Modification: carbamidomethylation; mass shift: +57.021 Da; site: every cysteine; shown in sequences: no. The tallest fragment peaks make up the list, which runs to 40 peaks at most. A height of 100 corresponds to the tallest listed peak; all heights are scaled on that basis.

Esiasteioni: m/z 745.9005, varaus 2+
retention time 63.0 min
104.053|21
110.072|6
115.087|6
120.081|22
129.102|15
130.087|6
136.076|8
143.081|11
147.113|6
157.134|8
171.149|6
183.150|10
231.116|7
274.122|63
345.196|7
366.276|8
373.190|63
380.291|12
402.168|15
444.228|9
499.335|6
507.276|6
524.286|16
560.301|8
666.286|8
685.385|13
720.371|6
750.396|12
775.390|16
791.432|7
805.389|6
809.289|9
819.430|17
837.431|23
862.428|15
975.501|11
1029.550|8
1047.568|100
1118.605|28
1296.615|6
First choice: [Carbamyl]-VMVAPISGSVTTGTK
Probability correct: 99%
Chemical formula: C63H111N17O22S | Share of listed intensity explained: 65% | Cleavages seen: 8 of 14 | Protein: Nucleosome-remodeling factor subunit BPTF (BPTF, Q12830) | Species: Homo sapiens | Observed mass: 1489.786 Da | Order not shown by the fragments: P5-I6, G8-V10, T11-T14
Peak assignments:
- 104.053: imm. M
- 115.087: a1+
- 129.102: y1-H2O+
- 130.087: y1-NH3+
- 143.081: b1+
- 147.113: y1+
- 231.116: int. MV
- 274.122: b2+
- 345.196: a3+
- 373.190: b3+
- 444.228: b4+
- 507.276: y5+
- 524.286: y11++
- 750.396: y8+
- 837.431: y9+
- 1029.550: y11-H2O+
- 1047.568: y11+
- 1118.605: y12+

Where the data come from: The analysed material came from Homo sapiens. Sample conditions: strain: U2OS; treatment: hydroxyurea; time: 24 h; extract: His10-SUMO-2 conjugate purification (denaturing). The protein sample was treated with trypsin for digestion. Fragmented using HCD.